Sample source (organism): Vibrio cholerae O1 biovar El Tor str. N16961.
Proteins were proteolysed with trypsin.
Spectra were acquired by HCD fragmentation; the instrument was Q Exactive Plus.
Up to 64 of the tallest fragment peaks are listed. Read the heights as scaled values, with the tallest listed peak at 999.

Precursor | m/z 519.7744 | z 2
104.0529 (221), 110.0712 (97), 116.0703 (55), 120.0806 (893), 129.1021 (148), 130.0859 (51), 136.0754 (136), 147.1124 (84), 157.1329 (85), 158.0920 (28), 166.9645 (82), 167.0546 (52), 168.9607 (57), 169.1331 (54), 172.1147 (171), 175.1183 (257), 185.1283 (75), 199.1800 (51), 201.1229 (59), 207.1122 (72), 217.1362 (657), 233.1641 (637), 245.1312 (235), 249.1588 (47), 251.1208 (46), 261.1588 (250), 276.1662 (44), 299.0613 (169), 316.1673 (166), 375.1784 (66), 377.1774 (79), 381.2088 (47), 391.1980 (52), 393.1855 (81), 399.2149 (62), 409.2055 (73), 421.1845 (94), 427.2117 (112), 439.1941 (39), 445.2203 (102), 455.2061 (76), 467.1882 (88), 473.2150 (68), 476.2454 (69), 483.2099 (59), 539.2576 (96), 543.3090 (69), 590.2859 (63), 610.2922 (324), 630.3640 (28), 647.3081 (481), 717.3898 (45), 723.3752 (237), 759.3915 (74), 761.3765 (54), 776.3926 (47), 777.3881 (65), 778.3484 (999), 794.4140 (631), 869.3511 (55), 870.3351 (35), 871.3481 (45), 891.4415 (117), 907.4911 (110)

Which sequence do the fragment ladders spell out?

The precursor has m/z 519.7744 and charge 2+, which gives a neutral mass of 1037.534 Da.

The y-ion series, read from the C-terminus, with a start of 19.018 (water plus a proton):
y1 175.1183: +156.1005 = R
y(n) 539.2576: +364.1393 = unidentified residues
y(n) 610.2922: +71.0346 = A
y(n) 723.3752: +113.0830 = L/I
y(n) 794.4140: +71.0388 = A
y(n) 907.4911: +113.0771 = L/I
Subtract the last y ion from the whole peptide (MH+): 131.05 = M

b-ion ladder, read starting at the N-terminus, from a single proton (1.007):
b2 245.1312: +244.1239 = maybe F + P, or L/I + M; order not shown
b3 316.1673: +71.0361 = A
b(n) 777.3881: +461.2208 = unidentified residues
Subtract the last b ion from the whole peptide (MH+, less water): 243.14 = maybe R + S; order not shown

b 777.3881 plus y 539.2576 differs from the neutral mass plus two protons by 277.10 = maybe N + Y; order not shown
b 777.3881 plus y 175.1183 differs from the neutral mass plus two protons by 87.04 = S

Reading, N- to C-terminus: MLALA[277.10]SR (unresolved stretches are given as masses). L = Leu or Ile.

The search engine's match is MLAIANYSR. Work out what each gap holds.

The gap of 277.10 is NY, calculated 277.106.
Total: 1037.533 Da calculated, 1037.534 Da from the precursor.

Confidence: 99%
Assigned peaks: 217.1362 is a2 | 794.4140 is y7 | 610.2922 is y5 | 175.1183 is y1 | 723.3752 is y6 | 245.1312 is b2 | 104.0529 is imm(M) | 316.1673 is b3 | 136.0754 is imm(Y) | 907.4911 is y8 | 539.2576 is y4 | 759.3915 is b7-H2O | 777.3881 is b7 | 158.0920 is y1-NH3